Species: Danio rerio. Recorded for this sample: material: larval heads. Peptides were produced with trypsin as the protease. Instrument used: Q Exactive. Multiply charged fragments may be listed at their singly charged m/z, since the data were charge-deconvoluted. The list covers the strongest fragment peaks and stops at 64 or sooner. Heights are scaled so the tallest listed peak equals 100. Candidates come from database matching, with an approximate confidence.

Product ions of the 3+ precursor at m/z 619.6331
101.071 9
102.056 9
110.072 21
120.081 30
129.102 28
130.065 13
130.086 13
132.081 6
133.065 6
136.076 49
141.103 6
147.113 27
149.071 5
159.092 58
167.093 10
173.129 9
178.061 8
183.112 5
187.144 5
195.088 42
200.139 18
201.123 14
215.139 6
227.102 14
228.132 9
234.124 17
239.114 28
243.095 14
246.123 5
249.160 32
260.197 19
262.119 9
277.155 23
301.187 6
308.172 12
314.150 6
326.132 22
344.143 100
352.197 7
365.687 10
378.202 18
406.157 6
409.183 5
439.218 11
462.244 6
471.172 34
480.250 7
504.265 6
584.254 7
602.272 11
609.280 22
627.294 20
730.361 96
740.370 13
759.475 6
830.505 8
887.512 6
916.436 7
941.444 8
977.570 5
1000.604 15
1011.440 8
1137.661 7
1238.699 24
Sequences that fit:
#1 GHIATM(ox)LNSWPEEDIK | firm
Modifications: oxidation on M6 | Elemental formula: C81H125N21O27S | Theoretical neutral mass: 1855.8774 Da | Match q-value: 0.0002 | Source protein: Malic enzyme (me3, A4QPA0) | Stretches of unproven order: G1-H2, A4-T5, N8-S9, P11-E12, E13-D14
Assigned peaks:
101.071 9 ?
102.056 9 Imm-E
110.072 21 Imm-H
120.081 30 ?
129.102 28 y1-H2O+
130.065 13 ?
130.086 13 y1-NH3+
132.081 6 ?
133.065 6 ?
136.076 49 ?
141.103 6 ?
147.113 27 y1+
149.071 5 ?
159.092 58 Imm-W
167.093 10 a2+
173.129 9 ?
178.061 8 ?
183.112 5 ?
187.144 5 ?
195.088 42 b2+
200.139 18 ?
201.123 14 ?
215.139 6 ?
227.102 14 ?
228.132 9 ?
234.124 17 ?
239.114 28 ?
243.095 14 ?
246.123 5 ?
249.160 32 ?
260.197 19 y2+
262.119 9 ?
277.155 23 ?
301.187 6 ?
308.172 12 b3+
314.150 6 b6++
326.132 22 ?
344.143 100 ?
352.197 7 ?
365.687 10 y6++
378.202 18 ?
406.157 6 ?
409.183 5 ?
439.218 11 ?
462.244 6 b5-H2O+
471.172 34 int. PEED
480.250 7 b5+
504.265 6 y4+
584.254 7 int. PEEDI
602.272 11 ?
609.280 22 b6-H2O+
627.294 20 b6+
730.361 96 y6+
740.370 13 b7+
759.475 6 ?
830.505 8 ?
887.512 6 ?
916.436 7 y7+
941.444 8 b9+
977.570 5 ?
1000.604 15 ?
1011.440 8 ?
1137.661 7 ?
1238.699 24 ?